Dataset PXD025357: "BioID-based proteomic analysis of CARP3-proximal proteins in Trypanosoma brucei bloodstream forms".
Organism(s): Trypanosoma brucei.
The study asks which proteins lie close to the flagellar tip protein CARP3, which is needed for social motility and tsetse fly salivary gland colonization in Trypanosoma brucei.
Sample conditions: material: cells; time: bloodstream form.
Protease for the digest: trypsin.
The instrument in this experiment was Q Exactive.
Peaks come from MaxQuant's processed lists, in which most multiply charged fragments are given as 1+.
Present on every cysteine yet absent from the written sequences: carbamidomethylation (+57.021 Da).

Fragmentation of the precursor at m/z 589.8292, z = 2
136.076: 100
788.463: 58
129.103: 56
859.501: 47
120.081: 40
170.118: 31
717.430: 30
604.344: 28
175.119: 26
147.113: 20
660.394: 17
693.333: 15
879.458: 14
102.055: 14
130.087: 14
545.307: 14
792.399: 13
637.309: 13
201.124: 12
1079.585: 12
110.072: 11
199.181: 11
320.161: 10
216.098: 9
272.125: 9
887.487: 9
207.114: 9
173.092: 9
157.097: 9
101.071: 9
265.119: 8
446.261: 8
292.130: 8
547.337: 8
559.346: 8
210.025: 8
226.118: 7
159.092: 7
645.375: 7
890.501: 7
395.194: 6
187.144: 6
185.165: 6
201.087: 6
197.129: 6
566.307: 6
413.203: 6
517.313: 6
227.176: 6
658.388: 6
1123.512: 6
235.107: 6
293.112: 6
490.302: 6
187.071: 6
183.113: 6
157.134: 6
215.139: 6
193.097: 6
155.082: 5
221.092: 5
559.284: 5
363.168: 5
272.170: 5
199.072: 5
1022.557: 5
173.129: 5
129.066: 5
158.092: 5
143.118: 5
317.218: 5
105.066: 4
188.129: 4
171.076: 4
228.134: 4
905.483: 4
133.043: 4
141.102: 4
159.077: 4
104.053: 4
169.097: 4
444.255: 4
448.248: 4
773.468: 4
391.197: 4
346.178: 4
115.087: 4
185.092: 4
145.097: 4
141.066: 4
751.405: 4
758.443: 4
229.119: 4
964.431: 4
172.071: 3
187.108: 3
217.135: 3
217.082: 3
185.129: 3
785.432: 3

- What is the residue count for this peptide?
  11 residues long.

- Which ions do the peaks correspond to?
  175.12  y1
490.30  y4
604.34  y5
717.43  y6
788.46  y7
859.50  y8
1022.56  y9
1079.59  y10
157.10  b2
320.16  b3
391.20  b4
158.09  y1-NH3
129.10  a2
292.13  int GYA
363.17  int GYAA
136.08  imm. Y

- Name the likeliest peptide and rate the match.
  VGYAALNTTLR - 0.99